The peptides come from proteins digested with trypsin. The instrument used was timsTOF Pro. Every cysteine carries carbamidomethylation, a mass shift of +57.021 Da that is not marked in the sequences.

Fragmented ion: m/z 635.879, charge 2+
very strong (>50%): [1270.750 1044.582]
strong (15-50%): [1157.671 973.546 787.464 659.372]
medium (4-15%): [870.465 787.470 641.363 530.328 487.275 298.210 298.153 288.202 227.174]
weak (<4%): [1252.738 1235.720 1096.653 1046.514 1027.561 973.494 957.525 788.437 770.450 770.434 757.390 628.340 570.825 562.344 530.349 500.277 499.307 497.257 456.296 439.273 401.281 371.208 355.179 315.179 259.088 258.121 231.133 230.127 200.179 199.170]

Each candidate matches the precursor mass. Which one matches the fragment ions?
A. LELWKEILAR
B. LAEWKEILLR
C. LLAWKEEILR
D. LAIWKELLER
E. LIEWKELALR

Choose C, LLAWKEEILR. In terms of matched b and y ions, the counts are 2 for A, 7 for B, 13 for C, 8 for D and 5 for E.

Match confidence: 99%
Peak annotations: b2 at 227.174 | int(AW-CO) at 230.127 | int(AW) at 258.121 | y2 at 288.202 | b3 at 298.210 | int(WK) at 315.179 | int(LAW) at 371.208 | y3 at 401.281 | y7++ at 487.275 | y4 at 530.328 | y9-NH3++ at 570.825 | y5-H2O at 641.363 | y5 at 659.372 | y6-NH3 at 770.434 | y6 at 787.464 | b7 at 870.465 | y7 at 973.546 | y8-NH3 at 1027.561 | y8 at 1044.582 | b9 at 1096.653 | y9 at 1157.671 | parent at 1270.750